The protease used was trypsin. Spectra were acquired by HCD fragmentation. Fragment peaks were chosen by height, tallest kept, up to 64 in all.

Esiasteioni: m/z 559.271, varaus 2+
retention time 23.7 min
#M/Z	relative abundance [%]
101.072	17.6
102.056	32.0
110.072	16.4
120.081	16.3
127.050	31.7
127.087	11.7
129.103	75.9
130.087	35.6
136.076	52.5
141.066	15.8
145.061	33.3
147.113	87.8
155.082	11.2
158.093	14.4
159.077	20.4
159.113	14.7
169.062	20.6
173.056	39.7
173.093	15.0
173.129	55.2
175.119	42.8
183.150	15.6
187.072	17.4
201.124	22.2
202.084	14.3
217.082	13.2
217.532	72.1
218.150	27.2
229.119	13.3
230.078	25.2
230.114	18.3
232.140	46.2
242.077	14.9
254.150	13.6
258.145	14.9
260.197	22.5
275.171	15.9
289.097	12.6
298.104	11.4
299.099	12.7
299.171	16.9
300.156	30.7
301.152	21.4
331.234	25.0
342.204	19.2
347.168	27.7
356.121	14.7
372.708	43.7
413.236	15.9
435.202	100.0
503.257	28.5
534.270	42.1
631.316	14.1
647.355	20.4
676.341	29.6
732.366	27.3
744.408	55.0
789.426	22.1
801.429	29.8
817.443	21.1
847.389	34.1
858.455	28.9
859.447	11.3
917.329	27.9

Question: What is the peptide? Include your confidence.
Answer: GDSGGPLVC[+57.0215]QK (0.99)

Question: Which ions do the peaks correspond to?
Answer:
| m/z | ion |
|---|---|
| 101.072 | imm(Q) |
| 129.103 | y1-H2O |
| 130.087 | y1-NH3 |
| 145.061 | a2 |
| 147.113 | y1 |
| 173.056 | b2 |
| 202.084 | int. SGG |
| 242.077 | b3-H2O |
| 258.145 | y2-NH3 |
| 275.171 | y2 |
| 299.099 | b4-H2O |
| 356.121 | b5-H2O |
| 372.708 | y6(2+) |
| 435.202 | y3 |
| 534.270 | y4 |
| 647.355 | y5 |
| 744.408 | y6 |
| 801.429 | y7 |
| 858.455 | y8 |

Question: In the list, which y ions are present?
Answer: y1, y2, y3, y4, y5, y6, y7 and y8.

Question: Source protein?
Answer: Chymotrypsinogen B2 (CTRB2, Q6GPI1, Homo sapiens), residues 211 to 221; number of other genes with the same peptide: 5.

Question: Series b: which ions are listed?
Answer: b2.